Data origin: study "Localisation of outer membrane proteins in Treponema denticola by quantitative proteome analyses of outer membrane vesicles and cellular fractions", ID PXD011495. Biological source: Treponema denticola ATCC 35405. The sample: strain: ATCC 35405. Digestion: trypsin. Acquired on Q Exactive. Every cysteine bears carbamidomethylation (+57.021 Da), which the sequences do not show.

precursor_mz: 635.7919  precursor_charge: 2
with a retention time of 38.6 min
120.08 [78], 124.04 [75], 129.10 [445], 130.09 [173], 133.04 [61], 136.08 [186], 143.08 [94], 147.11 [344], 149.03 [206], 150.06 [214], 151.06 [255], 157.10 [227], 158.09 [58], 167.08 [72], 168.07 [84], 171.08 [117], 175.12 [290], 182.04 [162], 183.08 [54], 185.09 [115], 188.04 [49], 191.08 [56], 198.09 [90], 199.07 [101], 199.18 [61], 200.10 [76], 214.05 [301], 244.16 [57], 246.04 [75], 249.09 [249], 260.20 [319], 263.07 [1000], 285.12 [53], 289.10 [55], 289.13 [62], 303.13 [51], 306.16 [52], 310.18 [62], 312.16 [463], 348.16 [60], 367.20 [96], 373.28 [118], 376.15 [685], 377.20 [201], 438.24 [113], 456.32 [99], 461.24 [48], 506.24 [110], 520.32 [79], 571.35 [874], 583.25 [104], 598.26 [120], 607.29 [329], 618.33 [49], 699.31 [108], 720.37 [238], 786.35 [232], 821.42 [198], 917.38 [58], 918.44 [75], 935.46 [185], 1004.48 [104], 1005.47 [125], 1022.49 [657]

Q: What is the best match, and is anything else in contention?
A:
1) TM(ox)SNTLTEAMR 99%

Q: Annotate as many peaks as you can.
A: 1022.49 is y9, 607.29 is y5, 175.12 is y1, 249.09 is b2, 720.37 is y6, 377.20 is y3, 821.42 is y7, 935.46 is y8, 1005.47 is y9-NH3, 185.09 is b2-CH4SO, 506.24 is y4, 1004.48 is y9-H2O, 918.44 is y8-NH3, 289.13 is y2-NH3, 158.09 is y1-NH3, 285.12 is internal SNT-H2O, 306.16 is y2, 303.13 is internal SNT

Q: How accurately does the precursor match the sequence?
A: Computed m/z 635.7919, giving -0.1 ppm error.

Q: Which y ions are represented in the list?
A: y1, y2, y3, y4, y5, y6, y7, y8 and y9.

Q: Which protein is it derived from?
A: Methyl-accepting chemotaxis protein (TDE_2270, Q73KE8), residues 594 to 604.

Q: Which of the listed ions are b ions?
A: b2.